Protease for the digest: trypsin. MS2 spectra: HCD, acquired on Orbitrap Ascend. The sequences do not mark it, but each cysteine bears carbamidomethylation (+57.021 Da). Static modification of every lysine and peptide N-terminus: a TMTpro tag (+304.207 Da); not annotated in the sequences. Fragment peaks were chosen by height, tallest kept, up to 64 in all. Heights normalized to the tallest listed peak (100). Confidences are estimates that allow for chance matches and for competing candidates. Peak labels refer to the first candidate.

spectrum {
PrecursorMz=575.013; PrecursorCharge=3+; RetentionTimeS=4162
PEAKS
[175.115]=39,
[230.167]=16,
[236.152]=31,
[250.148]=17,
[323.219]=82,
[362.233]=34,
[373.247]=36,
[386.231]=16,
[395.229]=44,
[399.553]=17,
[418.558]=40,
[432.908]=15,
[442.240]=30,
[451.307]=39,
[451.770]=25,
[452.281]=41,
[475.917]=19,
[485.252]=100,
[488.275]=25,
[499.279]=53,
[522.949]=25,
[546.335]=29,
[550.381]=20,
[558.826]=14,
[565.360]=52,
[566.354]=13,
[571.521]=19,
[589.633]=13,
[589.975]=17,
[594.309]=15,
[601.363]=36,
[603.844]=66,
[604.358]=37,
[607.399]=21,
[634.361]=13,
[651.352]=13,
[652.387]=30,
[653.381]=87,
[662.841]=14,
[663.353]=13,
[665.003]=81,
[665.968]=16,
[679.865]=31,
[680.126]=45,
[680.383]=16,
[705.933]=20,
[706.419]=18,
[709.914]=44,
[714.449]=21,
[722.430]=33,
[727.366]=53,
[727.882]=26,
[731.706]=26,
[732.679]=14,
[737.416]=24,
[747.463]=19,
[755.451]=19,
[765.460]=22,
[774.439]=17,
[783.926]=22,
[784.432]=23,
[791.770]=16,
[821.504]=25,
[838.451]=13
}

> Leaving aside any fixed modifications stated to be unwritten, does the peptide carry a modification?
No, there is none to report.

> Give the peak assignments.
y(1) at 451.307 | y(2) at 550.381 | y(3) at 607.399 | y(4) at 722.430 | y(5) at 821.504 | b(1) at 452.281 | b(2) at 565.360 | b(3) at 652.387 | b(4)++ at 395.229 | b(5)++ at 451.770 | b(7)++ at 558.826 | b(4)-H2O++ at 386.231

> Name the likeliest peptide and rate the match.
#1 FLSHLVDGVK, 99%

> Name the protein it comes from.
Exportin-7 (XPO7, Q9UIA9, Homo sapiens), residues 303 to 312; the same sequence is also encoded elsewhere (other genes: 1).

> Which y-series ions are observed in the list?
y1, y2, y3, y4 and y5.

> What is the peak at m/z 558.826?
The annotation at m/z 558.826 is b(7)++, which stands for the first 7 residues (FLSHLVD), charge 2+.

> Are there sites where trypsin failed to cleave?
None present.